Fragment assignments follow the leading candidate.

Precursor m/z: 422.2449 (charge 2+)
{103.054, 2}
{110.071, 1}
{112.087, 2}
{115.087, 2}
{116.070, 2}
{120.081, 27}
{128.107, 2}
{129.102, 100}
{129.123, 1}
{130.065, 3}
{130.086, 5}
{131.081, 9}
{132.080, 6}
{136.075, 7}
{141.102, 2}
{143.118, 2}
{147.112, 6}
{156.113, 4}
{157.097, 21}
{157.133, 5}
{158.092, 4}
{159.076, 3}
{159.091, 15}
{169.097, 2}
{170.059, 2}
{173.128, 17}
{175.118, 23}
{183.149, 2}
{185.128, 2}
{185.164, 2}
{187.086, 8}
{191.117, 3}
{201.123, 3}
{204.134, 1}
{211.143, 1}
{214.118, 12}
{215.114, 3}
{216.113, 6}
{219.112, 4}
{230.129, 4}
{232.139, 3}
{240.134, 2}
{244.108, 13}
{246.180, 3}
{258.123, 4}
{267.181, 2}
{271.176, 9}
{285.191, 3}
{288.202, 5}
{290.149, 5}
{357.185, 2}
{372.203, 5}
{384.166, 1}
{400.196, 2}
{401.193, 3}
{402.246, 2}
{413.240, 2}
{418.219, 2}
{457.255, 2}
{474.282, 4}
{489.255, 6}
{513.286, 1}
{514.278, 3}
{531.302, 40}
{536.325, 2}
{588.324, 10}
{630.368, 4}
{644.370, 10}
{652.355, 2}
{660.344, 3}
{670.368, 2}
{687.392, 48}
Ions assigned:
* 175.118 = y1
* 288.202 = y2
* 474.282 = y3
* 531.302 = y4
* 630.368 = y5
* 687.392 = y6
* 157.097 = b2
* 214.118 = b3
* 158.092 = y1-NH3
* 271.176 = y2-NH3
* 457.255 = y3-NH3
* 514.278 = y4-NH3
* 670.368 = y6-NH3
* 129.102 = a2
* 413.240 = precursor-H2O(2+)
* 216.113 = internal-GW-CO
* 244.108 = internal-GW
* 400.196 = internal-GVGW
* 112.087 = Imm-R-NH3
* 159.091 = Imm-W
Possible peptides:
* GVGVGWLR (confidence 98%)
Modifications: none
Formula: C39H62N12O9
Mass error: -1.2 ppm
Intensity explained: 60%
Backbone bonds with an ion: 6 of 7
Observed mass: 842.475 Da
Termini: one end was not made by the enzyme

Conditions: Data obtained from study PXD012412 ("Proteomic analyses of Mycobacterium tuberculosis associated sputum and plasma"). The study covers Mycobacterium tuberculosis and Homo sapiens. Protease: trypsin. Instrument: Q Exactive; fragmentation: HCD.